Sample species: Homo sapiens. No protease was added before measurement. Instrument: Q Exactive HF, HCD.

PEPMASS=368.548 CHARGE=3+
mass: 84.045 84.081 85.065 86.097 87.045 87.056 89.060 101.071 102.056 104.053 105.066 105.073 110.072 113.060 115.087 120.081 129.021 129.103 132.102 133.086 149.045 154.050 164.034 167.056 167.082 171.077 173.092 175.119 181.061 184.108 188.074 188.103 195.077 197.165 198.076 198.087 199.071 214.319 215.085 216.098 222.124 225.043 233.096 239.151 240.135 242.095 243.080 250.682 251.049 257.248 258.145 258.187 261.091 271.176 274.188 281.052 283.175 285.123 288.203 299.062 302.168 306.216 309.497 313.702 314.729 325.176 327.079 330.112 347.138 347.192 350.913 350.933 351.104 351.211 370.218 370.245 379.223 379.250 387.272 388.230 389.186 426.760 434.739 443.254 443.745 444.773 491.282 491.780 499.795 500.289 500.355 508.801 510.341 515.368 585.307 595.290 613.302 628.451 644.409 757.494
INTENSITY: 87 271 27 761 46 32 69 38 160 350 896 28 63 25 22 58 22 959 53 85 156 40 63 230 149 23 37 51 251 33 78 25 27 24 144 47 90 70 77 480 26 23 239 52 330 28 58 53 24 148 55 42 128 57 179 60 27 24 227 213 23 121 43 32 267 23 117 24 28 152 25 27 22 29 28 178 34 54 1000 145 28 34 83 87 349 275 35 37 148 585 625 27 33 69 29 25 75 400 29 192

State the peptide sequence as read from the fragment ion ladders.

The neutral mass is 1102.622 Da for the 3+ precursor at m/z 368.548.

The y ladder begins at 19.018 (water plus a proton) and is read from the C-terminus:
y1 132.102: +113.084 = L/I
y2 288.203: +156.101 = R
y3 387.272: +99.069 = V
y4 500.355: +113.083 = L/I
y5 628.451: +128.096 = K
y6 757.494: +129.043 = E
How far from the last y ion to MH+? 346.14 = a stretch of undetermined residues

b ladder, read from the N-terminal end, beginning with a proton (1.007):
b2 216.098: +215.091 = a gap (could be N + T, or Q + S, in either order)
b3 347.138: +131.040 = M

Result: {215.091}MEKLVRL, incomplete where a mass is shown. I and L are not distinguished.

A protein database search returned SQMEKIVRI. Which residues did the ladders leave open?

215.091 = SQ (calculated 215.091)
Calculated mass 1102.617 Da; observed 1102.622 Da.

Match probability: 99%
Marked peaks: {"84.05": "imm. E-18", "84.08": "imm. K-17", "86.10": "imm. L/I", "101.07": "imm. Q", "102.06": "imm. E", "104.05": "imm. M", "132.10": "y1", "188.10": "a2", "198.09": "b2-18", "199.07": "b2-17", "216.10": "b2", "233.10": "internal ME-28", "240.14": "internal EK-18", "243.08": "internal ME-18", "250.68": "y4^2", "258.15": "internal EK", "261.09": "internal ME", "271.18": "y2-17", "288.20": "y2", "306.22": "y5-17^2", "314.73": "y5^2", "330.11": "b3-17", "347.14": "b3", "370.25": "y3-17", "379.25": "y6^2", "387.27": "y3", "389.19": "internal MEK", "444.77": "y7^2", "499.80": "y8-18^2", "500.29": "y8-17^2", "500.36": "y4", "508.80": "y8^2", "628.45": "y5", "757.49": "y6"}